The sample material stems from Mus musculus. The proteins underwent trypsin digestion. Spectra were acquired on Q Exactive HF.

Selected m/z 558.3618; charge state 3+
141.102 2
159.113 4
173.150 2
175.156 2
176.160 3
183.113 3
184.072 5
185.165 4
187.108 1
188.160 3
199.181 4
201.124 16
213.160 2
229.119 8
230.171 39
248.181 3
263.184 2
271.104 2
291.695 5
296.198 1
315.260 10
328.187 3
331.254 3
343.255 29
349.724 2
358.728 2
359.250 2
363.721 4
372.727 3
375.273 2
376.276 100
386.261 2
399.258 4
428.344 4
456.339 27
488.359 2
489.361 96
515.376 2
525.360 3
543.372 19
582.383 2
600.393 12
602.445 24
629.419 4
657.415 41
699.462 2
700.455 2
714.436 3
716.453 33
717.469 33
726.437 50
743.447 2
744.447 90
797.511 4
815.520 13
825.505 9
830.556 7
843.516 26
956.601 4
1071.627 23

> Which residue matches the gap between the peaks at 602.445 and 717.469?
With a residue mass of 115.027, aspartate (D) matches the gap of 115.024.

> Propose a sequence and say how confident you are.
(tmt)-LLSGGSVLDIIK(tmt)
Posterior probability: 99%

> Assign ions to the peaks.
* 159.113 = internal SV-CO
* 183.113 = internal LS-H2O
* 185.165 = internal VL-CO
* 187.108 = internal SV
* 201.124 = internal LS
* 213.160 = internal VL
* 229.119 = internal LD
* 230.171 = intact tag
* 315.260 = a1
* 328.187 = internal VLD
* 343.255 = b1
* 359.250 = y1-NH3
* 376.276 = y1
* 428.344 = a2
* 456.339 = b2
* 489.361 = y2
* 515.376 = a3
* 525.360 = b3-H2O
* 543.372 = b3
* 582.383 = b4-H2O
* 600.393 = b4
* 602.445 = y3
* 629.419 = a5
* 657.415 = b5
* 699.462 = y4-H2O
* 716.453 = a6
* 717.469 = y4
* 726.437 = b6-H2O
* 744.447 = b6
* 815.520 = a7
* 825.505 = b7-H2O
* 830.556 = y5
* 843.516 = b7
* 956.601 = b8
* 1071.627 = b9

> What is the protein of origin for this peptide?
Serine/threonine-protein kinase OSR1 (Oxsr1, Q6P9R2), residues 94 to 105; it is shared, with other genes numbering 1.